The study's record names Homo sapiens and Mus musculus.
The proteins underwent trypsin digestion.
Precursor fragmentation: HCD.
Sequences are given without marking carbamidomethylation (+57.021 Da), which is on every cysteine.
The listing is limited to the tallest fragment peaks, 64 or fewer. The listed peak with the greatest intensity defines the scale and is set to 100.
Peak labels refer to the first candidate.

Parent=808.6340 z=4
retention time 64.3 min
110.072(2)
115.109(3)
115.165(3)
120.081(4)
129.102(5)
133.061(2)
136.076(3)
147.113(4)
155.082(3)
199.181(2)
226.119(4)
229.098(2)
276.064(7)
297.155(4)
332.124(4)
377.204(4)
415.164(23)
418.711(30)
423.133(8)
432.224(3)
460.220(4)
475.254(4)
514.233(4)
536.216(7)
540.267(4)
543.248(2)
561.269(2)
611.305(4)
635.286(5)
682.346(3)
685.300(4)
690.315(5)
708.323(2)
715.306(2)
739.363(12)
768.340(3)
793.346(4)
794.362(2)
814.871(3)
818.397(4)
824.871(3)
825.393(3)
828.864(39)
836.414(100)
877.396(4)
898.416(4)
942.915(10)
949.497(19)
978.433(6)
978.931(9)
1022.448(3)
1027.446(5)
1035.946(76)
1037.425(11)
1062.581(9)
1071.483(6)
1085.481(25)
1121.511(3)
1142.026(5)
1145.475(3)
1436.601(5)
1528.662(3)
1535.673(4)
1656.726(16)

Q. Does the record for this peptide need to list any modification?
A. Modifications to report: none.

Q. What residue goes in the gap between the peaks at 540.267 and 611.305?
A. Observed difference: 71.038. Matching residue: alanine (A). Residue mass: 71.037.

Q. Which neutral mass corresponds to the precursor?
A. 3230.507 Da, where the mass equals 4 times (m/z − 1.00728).

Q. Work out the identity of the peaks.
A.
147.113 y1
377.204 y3
540.267 y4
611.305 y5
682.346 y6
739.363 y7
836.414 y8
418.711 y8++
949.497 y9
475.254 y9++
1062.581 y10
276.064 b2
423.133 b3
536.216 b4
635.286 b5
715.306 b12++
1528.662 b13
793.346 b14++
1656.726 b15
828.864 b15++
877.396 b16++
942.915 b17++
978.433 b18++
1035.946 b19++
1085.481 b20++
1142.026 b21++
129.102 y1-H2O
297.155 y5-H2O++
818.397 y8-H2O
1027.446 b19-NH3++
155.082 internal-PG
226.119 internal-GAP
415.164 internal-PMAD
460.220 internal-PGAAY
514.233 internal-PMADV
561.269 internal-PGAAYT
110.072 imm(H)
120.081 imm(F)
136.076 imm(Y)
978.931 b18++ isotope

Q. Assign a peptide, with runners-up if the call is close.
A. DCFIVYQGHHGDVGAPMADVILPGAAYTEK (confidence 0.99)

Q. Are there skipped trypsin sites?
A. Missed sites: 0.